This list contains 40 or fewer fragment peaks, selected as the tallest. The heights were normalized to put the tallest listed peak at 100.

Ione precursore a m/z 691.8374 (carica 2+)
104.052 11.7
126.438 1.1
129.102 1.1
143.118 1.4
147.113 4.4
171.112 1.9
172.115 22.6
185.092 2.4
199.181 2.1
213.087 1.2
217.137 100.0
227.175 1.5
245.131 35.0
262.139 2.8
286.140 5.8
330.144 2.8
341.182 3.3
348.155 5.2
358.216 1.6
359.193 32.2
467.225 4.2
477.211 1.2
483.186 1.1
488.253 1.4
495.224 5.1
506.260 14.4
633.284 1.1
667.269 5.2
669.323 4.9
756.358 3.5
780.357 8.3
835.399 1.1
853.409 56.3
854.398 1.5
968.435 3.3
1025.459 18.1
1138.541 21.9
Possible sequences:
- MILGDPSYFPDK: secure
PTMs: none
Molecular formula: C64H95N13O19S
Theoretical neutral mass: 1381.6588 Da
Matched intensity: 88%
Cleavages seen: 10 of 11
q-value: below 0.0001
Precursor neutral mass: 1381.660 Da
Order taken from the database: M1-I2
Identified fragments: a2+ at 217.14 | y7+ at 853.41 | b2+ at 245.13 | y3+ at 359.19 | y10+ at 1138.54 | y9+ at 1025.46 | y4+ at 506.26 | immonium M at 104.05 | internal-LGD at 286.14 | internal-PSY at 348.16 | internal-PSYF at 495.22 | y5+ at 669.32 | y1+ at 147.11 | y6+ at 756.36 | y3-H2O+ at 341.18 | y8+ at 968.44 | y2+ at 262.14 | internal-PSY-H2O at 330.14 | internal-PS at 185.09 | internal-IL-CO at 199.18 | internal-LG at 171.11 | b3+ at 358.22 | internal-IL at 227.18 | y4-H2O+ at 488.25 | internal-LG-CO at 143.12 | internal-DP at 213.09 | y7-H2O+ at 835.40 | y1-H2O+ at 129.10

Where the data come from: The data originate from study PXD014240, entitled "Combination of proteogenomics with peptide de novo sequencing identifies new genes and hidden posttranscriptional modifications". Organism of origin: Sordaria macrospora. Peptides were generated by digestion with trypsin.